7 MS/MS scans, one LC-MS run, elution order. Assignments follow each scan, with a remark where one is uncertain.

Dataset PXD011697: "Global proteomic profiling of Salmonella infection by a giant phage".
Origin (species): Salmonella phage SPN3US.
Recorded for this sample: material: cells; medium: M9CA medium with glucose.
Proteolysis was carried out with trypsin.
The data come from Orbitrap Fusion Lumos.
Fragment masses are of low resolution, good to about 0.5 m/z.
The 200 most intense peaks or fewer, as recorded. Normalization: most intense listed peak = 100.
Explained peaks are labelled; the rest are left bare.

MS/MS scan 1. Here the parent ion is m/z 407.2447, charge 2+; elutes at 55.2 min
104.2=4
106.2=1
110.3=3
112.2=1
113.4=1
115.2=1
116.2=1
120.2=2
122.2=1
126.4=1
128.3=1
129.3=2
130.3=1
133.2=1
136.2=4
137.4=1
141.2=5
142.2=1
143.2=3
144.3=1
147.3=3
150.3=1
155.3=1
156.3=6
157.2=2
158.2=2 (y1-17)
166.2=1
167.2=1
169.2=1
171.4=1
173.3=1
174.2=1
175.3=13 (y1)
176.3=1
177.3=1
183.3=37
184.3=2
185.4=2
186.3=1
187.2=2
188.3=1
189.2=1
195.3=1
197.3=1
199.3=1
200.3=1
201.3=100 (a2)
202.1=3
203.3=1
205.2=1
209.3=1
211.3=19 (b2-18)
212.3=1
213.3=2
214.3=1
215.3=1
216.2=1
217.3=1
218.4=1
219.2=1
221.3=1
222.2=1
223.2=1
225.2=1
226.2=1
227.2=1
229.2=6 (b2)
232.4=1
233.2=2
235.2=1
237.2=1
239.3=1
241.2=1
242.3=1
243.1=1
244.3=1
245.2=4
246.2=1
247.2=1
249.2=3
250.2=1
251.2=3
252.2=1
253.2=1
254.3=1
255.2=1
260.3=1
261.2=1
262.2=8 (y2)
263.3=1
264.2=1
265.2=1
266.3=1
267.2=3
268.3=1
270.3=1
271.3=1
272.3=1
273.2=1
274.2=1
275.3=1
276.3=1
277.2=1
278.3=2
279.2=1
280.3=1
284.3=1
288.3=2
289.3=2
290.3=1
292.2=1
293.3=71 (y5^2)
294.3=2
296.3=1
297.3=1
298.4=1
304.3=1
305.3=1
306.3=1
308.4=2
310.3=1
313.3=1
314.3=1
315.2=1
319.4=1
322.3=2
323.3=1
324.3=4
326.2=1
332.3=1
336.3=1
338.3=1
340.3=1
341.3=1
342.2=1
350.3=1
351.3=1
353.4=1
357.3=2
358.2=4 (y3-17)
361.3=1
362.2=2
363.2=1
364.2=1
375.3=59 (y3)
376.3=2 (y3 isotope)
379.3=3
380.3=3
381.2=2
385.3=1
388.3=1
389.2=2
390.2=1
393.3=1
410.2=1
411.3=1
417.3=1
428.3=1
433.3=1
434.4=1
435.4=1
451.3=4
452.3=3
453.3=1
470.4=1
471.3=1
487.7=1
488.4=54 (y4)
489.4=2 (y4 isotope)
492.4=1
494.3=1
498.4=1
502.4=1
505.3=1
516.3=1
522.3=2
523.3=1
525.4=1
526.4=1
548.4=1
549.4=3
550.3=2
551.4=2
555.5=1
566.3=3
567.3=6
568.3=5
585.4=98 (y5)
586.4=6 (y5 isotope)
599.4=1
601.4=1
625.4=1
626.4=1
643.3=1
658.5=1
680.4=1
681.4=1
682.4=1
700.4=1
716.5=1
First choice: DIPLLSR (confidence 0.85); or anything else (confidence 0.15)
Precursor neutral mass: 812.475 Da
Order taken from the database: D1-I2

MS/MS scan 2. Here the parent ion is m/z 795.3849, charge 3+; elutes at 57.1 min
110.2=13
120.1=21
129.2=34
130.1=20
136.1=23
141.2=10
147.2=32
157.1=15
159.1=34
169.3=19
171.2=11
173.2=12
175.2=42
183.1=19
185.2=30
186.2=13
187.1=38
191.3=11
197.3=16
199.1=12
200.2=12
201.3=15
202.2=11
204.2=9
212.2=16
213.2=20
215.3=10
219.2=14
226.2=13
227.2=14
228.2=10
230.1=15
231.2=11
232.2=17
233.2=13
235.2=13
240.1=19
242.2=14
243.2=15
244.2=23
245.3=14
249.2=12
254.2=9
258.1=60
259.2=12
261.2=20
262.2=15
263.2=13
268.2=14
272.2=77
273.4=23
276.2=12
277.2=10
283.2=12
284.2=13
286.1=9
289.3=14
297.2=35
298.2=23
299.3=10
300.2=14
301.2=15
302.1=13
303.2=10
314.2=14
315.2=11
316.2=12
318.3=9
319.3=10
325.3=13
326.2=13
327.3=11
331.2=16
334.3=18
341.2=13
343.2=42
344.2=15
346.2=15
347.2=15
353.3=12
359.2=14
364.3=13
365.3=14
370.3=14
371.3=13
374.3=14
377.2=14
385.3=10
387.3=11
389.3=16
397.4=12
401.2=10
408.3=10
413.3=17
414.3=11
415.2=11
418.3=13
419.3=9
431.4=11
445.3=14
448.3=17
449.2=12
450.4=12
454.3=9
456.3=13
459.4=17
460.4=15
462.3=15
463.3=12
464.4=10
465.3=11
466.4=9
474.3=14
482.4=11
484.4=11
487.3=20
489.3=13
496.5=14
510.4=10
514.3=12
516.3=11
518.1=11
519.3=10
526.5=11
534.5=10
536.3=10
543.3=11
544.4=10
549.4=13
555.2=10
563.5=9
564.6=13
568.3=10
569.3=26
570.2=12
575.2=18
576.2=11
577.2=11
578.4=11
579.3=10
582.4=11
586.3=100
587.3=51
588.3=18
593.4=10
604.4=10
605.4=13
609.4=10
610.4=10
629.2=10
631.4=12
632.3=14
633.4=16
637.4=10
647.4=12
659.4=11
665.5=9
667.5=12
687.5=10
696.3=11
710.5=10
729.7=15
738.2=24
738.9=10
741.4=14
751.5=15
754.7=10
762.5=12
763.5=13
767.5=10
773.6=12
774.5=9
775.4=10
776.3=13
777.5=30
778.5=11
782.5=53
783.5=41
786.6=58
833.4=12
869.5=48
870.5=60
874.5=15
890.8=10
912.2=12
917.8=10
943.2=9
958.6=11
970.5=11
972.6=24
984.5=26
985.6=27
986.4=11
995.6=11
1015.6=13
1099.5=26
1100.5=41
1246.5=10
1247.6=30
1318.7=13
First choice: not identified
Precursor neutral mass: 2383.133 Da

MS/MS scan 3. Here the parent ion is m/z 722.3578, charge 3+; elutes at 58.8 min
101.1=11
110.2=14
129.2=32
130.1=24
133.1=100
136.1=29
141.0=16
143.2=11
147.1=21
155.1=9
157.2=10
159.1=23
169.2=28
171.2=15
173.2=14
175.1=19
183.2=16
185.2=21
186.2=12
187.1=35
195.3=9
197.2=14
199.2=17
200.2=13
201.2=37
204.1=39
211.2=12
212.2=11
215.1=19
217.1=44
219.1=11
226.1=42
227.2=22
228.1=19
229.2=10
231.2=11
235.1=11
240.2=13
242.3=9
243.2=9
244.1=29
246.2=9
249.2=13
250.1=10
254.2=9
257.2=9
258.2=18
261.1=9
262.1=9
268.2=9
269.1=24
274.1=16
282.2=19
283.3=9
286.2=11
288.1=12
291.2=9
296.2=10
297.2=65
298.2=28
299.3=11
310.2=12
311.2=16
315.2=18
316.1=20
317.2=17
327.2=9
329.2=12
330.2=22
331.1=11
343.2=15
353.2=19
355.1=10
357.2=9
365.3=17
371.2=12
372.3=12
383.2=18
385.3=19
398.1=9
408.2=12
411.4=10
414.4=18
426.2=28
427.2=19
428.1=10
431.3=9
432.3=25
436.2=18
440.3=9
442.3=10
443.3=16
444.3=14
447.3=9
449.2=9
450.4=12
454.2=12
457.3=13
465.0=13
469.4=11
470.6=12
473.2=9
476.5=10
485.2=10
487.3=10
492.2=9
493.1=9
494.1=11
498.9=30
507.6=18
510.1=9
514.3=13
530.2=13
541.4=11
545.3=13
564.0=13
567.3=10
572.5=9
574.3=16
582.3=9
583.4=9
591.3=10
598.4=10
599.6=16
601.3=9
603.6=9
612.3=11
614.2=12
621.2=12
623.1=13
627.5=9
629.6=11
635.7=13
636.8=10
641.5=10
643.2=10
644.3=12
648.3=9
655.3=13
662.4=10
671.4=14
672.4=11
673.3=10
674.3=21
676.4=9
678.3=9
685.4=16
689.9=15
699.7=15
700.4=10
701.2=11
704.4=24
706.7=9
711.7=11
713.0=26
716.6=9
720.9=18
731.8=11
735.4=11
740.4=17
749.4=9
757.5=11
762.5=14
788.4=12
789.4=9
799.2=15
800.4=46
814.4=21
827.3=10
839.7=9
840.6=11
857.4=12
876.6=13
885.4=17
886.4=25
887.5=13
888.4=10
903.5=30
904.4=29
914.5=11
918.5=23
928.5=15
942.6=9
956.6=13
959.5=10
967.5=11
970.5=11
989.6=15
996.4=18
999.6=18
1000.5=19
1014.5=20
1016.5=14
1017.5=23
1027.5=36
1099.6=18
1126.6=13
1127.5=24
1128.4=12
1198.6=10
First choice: no confident match
Precursor neutral mass: 2164.052 Da

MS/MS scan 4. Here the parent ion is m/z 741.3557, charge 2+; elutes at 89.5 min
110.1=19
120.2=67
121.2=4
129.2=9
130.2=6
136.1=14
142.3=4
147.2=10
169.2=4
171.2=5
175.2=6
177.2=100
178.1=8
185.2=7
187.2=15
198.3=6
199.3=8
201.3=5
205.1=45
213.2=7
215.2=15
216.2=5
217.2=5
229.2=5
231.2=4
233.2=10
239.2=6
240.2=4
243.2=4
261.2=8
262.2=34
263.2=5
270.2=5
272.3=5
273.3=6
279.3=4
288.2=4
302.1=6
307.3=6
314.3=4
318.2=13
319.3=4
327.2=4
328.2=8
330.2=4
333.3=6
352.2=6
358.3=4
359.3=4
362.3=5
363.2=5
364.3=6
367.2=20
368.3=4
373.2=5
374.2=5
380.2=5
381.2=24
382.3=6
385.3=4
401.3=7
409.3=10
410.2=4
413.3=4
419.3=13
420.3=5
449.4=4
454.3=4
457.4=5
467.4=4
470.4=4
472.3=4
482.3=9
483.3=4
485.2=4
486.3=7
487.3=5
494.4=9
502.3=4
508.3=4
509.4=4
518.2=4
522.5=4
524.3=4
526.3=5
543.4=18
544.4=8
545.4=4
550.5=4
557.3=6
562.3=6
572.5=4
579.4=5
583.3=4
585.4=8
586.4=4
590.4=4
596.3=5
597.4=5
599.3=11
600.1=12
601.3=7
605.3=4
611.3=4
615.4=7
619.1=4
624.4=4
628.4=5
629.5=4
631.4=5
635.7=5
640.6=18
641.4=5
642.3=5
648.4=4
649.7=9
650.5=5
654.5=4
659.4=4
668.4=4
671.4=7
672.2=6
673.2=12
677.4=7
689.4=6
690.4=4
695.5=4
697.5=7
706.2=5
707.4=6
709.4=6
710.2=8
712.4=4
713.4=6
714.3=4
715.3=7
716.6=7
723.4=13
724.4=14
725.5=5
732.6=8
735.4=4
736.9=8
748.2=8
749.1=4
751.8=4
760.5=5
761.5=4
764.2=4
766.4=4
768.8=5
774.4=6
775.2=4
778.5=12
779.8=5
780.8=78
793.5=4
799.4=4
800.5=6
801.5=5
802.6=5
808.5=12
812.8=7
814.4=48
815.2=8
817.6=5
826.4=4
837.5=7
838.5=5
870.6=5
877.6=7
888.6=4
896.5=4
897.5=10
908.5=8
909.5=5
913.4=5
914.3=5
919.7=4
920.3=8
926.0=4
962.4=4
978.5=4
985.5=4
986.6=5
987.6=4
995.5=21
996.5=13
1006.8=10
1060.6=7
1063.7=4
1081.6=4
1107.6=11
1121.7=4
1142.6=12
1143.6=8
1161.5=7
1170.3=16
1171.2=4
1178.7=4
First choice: unknown
Precursor neutral mass: 1480.697 Da

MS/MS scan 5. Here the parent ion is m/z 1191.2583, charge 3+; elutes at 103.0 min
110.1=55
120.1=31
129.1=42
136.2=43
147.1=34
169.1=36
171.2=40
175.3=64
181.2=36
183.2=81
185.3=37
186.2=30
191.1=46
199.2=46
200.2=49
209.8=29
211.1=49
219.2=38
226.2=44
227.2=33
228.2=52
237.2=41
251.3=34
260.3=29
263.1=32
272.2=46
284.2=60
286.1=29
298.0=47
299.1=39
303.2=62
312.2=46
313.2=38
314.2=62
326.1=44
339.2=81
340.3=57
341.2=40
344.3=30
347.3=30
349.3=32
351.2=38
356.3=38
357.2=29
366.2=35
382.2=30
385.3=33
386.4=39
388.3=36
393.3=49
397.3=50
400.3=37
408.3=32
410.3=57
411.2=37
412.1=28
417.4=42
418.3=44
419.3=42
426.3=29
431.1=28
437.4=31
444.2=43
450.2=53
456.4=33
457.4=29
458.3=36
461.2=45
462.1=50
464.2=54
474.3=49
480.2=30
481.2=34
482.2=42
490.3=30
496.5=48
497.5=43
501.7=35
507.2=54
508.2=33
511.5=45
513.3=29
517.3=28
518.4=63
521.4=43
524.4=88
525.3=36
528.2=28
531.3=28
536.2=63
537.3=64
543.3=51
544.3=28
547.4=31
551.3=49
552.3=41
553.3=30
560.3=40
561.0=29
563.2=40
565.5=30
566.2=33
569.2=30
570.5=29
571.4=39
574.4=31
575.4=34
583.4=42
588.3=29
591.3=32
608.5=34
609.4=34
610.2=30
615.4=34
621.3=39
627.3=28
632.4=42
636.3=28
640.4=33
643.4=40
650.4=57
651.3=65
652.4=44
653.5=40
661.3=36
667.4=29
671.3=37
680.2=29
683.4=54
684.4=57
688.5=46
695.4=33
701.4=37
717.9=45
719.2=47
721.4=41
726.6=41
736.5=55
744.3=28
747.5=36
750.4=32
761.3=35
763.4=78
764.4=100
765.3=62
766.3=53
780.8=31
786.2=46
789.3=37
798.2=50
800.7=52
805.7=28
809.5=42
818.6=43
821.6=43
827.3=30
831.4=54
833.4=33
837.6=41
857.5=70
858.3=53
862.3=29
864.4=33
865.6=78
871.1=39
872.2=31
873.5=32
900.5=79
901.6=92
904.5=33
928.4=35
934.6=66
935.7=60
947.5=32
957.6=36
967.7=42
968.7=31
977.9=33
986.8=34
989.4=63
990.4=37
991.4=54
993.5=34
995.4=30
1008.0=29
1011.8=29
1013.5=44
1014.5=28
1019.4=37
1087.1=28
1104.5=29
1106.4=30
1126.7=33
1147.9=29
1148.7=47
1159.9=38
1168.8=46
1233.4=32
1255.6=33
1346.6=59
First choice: no peptide assigned
Precursor neutral mass: 3570.753 Da

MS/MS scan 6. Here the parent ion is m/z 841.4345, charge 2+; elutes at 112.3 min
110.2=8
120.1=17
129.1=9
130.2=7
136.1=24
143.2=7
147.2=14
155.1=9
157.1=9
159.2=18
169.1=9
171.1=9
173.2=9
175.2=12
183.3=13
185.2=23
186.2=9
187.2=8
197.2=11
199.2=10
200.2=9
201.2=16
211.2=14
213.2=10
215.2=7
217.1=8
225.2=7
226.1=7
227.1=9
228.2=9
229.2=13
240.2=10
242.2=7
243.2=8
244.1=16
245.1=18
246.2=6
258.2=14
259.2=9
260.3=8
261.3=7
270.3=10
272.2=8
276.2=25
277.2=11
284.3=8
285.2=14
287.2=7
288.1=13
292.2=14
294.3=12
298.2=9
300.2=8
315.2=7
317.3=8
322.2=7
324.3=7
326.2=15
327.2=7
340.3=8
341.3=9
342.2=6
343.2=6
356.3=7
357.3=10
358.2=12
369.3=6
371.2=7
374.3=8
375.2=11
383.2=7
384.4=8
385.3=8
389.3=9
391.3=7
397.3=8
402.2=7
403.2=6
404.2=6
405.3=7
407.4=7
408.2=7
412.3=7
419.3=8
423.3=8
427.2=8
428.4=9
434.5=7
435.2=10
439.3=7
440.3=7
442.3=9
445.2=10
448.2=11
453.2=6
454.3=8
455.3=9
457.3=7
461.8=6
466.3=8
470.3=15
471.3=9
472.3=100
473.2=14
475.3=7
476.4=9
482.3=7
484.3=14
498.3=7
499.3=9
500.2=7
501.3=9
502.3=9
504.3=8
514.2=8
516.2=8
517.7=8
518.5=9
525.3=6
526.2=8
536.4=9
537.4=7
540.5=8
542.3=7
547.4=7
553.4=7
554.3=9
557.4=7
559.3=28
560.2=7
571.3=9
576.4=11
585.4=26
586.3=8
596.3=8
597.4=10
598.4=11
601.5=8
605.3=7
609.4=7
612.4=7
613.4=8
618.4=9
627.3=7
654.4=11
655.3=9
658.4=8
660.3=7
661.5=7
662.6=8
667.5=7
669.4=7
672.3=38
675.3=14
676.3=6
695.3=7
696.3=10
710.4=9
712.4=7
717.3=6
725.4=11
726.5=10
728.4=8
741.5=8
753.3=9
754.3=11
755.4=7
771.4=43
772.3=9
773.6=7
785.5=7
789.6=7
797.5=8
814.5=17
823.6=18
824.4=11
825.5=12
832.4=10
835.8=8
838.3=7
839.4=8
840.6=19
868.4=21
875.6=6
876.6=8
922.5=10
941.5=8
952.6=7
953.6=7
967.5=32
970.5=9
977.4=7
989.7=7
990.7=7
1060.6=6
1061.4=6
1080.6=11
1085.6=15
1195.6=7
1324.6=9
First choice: unassigned
Precursor neutral mass: 1680.854 Da

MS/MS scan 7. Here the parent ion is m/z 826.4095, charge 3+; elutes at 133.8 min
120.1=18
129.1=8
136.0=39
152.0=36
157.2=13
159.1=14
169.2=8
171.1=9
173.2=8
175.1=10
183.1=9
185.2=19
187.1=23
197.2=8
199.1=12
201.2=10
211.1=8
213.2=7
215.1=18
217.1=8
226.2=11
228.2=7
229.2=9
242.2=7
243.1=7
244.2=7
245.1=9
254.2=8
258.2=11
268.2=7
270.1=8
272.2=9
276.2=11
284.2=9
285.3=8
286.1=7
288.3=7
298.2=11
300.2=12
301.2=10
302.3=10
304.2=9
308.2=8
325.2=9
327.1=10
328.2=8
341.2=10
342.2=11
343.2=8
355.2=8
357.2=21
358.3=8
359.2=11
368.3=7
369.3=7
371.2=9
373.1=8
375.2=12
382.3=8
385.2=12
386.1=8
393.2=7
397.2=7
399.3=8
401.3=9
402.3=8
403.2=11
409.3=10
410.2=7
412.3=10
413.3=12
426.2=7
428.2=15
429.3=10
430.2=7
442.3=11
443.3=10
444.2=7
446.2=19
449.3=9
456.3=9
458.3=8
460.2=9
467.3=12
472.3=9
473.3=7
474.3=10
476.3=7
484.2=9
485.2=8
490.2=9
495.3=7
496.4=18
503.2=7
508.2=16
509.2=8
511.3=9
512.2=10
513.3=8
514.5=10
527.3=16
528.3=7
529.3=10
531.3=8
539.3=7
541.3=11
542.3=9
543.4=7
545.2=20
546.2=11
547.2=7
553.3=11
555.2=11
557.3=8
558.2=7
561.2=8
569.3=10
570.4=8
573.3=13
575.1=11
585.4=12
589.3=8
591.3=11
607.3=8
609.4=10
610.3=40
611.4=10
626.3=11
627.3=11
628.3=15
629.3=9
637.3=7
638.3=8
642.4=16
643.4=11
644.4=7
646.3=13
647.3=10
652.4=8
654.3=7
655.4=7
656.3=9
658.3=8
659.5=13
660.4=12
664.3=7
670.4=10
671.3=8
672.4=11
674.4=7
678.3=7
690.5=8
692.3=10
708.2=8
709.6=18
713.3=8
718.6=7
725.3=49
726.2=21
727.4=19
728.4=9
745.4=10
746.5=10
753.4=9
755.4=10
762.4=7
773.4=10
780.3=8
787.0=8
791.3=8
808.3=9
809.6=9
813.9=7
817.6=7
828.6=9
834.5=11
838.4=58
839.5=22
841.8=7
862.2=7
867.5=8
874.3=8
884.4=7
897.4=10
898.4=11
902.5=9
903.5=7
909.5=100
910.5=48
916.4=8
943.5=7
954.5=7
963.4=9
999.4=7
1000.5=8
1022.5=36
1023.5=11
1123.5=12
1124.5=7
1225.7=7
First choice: not identified
Precursor neutral mass: 2476.207 Da